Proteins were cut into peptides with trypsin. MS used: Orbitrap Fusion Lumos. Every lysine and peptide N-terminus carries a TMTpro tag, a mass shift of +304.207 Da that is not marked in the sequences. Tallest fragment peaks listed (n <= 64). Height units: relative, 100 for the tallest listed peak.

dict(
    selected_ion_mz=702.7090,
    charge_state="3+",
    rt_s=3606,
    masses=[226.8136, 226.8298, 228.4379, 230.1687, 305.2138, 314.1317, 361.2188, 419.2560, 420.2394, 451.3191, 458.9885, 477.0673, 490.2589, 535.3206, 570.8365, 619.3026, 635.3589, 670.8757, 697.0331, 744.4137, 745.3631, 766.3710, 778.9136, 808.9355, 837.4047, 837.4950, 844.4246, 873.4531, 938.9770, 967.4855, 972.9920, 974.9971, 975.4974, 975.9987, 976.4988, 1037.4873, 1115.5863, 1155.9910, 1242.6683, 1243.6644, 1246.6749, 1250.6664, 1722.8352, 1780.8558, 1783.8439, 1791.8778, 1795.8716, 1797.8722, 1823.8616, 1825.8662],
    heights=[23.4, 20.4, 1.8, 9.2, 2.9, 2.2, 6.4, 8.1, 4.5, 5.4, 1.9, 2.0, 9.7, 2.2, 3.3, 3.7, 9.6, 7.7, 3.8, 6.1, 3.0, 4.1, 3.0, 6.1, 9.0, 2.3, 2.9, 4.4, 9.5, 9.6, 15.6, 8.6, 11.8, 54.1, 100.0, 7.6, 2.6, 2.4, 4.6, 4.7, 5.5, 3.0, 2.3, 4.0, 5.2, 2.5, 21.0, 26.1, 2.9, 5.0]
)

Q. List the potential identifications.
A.
#1 NMSKAEAFEESVR: 0.99

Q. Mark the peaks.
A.
- y(4), 490.2589
- b(6)++, 635.3589
- y(7), 837.4047
- b(1), 419.2560
- b(7)++, 670.8757
- y(9), 1037.4873
- y(3), 361.2188
- b(9)++, 808.9355
- b(8)++, 744.4137
- b(10)++, 873.4531
- y(6), 766.3710
- prec-NH3+++, 697.0331
- y(5), 619.3026
- b(5)++, 570.8365
- y(11)++, 778.9136
- intact tag, 305.2138
- b(4)++, 535.3206